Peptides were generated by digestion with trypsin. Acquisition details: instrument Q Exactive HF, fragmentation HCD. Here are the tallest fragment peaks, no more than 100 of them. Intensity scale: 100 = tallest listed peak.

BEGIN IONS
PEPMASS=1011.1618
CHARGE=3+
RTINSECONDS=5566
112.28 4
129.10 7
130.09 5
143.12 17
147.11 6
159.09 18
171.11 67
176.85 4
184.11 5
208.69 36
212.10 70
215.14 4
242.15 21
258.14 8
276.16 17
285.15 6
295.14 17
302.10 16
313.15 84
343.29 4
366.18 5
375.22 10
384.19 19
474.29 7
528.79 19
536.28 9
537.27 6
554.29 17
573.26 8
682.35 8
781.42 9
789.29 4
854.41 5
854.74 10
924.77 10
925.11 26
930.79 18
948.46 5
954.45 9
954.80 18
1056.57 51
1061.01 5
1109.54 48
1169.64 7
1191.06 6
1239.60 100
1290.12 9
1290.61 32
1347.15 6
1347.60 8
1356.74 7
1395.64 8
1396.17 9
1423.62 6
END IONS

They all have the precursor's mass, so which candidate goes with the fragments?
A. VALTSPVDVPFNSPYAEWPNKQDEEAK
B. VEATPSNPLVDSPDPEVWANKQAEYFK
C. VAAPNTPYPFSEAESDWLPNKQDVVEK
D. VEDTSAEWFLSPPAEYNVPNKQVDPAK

C: VAAPNTPYPFSEAESDWLPNKQDVVEK. The matched b and y ions number 2 for A, 1 for B, 16 for C and 1 for D.

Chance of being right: 99%
Assignments:
| m/z | ion |
|---|---|
| 147.11 | y1 +K |
| 276.16 | y2 +E |
| 375.22 | y3 +V |
| 474.29 | y4 +V |
| 1056.57 | y9 |
| 528.79 | y9 2+ |
| 1169.64 | y10 +L |
| 1061.01 | y18 2+ |
| 1109.54 | y19 2+ +P |
| 1191.06 | y20 2+ +Y |
| 1239.60 | y21 2+ +P |
| 1290.12 | y22 2+ +T |
| 1347.15 | y23 2+ +N |
| 171.11 | b2 +VA |
| 242.15 | b3 +A |
| 554.29 | b6 +PNT |
| 129.10 | y1-H2O |
| 130.09 | y1-NH3 |
| 258.14 | y2-H2O |
| 536.28 | b6-H2O |
| 537.27 | b6-NH3 |
| 143.12 | a2 |
| 184.11 | internal-PN-CO |
| 212.10 | internal-PN |
| 295.14 | internal-PNT-H2O |
| 313.15 | internal-PNT |
| 384.19 | internal-APNT |
| 573.26 | internal-PNTPY |
| 682.35 | internal-PNKQDV |
| 159.09 | imm. W |